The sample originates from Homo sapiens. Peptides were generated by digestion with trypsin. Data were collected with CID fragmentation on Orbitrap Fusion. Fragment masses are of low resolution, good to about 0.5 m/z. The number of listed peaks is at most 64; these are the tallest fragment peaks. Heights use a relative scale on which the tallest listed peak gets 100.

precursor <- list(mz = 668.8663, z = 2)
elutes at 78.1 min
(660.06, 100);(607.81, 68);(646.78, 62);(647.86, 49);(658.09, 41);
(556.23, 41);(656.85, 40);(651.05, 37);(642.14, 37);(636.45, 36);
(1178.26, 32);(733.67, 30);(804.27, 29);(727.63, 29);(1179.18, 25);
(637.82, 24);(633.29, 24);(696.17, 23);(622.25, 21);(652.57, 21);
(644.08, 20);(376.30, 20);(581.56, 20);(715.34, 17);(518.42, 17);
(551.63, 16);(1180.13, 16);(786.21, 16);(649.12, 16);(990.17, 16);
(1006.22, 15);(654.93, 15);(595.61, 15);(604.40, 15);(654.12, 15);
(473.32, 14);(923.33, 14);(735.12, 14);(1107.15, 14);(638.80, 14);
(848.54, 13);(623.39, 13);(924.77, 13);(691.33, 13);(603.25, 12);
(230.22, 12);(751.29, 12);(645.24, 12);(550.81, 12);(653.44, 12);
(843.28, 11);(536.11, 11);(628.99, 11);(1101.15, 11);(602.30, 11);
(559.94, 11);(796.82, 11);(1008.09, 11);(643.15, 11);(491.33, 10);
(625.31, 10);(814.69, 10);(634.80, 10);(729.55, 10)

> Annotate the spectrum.
646.78: y5 | 733.67: y6 | 491.33: b2 | 604.40: b3 | 473.32: b2-H2O | 660.06: p-H2O^2

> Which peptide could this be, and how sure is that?
1. [TMT6plex]-TC[Carbamidomethyl]LSLWTAR	firm

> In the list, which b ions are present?
b2 and b3.

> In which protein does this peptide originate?
Fucose-1-phosphate guanylyltransferase (FPGT, O14772), residues 531 to 539.

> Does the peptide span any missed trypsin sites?
None.

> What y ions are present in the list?
y5 and y6.